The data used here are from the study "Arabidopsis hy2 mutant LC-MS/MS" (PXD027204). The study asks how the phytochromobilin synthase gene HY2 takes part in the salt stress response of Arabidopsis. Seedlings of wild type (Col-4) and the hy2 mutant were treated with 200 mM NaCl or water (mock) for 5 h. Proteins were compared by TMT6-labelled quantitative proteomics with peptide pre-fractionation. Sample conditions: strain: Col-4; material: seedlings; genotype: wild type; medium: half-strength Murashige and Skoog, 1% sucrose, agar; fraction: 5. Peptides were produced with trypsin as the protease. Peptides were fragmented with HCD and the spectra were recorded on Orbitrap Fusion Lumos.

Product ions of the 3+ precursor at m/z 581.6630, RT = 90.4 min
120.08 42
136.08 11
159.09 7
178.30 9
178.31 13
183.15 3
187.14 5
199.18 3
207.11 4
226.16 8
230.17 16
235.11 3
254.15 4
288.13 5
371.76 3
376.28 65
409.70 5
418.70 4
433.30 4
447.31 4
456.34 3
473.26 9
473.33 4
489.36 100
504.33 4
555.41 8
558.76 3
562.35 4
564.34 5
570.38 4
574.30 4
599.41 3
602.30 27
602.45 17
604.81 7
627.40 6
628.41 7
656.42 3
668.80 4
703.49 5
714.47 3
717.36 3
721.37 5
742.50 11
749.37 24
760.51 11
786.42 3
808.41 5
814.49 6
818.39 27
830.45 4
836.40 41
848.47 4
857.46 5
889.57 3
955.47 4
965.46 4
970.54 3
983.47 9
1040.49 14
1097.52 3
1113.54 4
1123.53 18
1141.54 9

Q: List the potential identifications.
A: [+229.1629]-NEEFSFGTIIK[+229.1629]
ID confidence: 0.99

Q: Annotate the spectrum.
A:
mz,ion
120.08,immonium F
207.11,internal FS-CO
230.17,intact tag
235.11,internal FS
371.76,y5-H2O++
376.28,y1
473.26,b2
489.36,y2
562.35,y8-H2O++
574.30,a3
602.30,b3
602.45,y3
703.49,y4
721.37,a4
742.50,y5-H2O
749.37,b4
760.51,y5
808.41,a5
818.39,b5-H2O
836.40,b5
889.57,y6-H2O
955.47,a6
965.46,b6-H2O
983.47,b6
1040.49,b7
1113.54,a8
1123.53,b8-H2O
1141.54,b8

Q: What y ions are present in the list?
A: y1, y2, y3, y4 and y5.

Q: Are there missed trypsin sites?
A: Missed sites: 0.